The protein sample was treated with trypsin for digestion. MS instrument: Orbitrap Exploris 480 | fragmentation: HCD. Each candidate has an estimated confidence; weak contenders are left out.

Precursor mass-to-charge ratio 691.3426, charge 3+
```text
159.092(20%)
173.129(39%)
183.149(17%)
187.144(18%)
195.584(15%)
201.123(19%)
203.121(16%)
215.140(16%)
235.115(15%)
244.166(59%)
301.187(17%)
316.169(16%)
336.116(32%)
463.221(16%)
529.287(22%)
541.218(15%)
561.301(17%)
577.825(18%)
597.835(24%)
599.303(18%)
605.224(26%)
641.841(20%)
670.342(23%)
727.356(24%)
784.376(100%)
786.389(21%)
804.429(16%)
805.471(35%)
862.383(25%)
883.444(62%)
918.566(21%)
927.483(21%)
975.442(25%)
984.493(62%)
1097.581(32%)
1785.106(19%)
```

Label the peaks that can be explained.
- y6, 784.376
- y7, 883.444
- y8, 984.493
- internal TV-CO, 173.129
- y9, 1097.581
- b6, 605.224
- b9, 975.442
- y5, 727.356
- y11^2, 670.342
- y16^2, 927.483
- immonium W, 159.092
- internal TV, 201.123
- internal LT-CO, 187.144
- y4, 599.303
- y2-NH3, 316.169
- internal LT, 215.140

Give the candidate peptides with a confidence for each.
* AM[+15.9949]DDGVKELLTVGQEHWK - 99%

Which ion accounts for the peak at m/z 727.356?
That peak, m/z 727.356, is y5: the last 5 residues (QEHWK), charge 1+.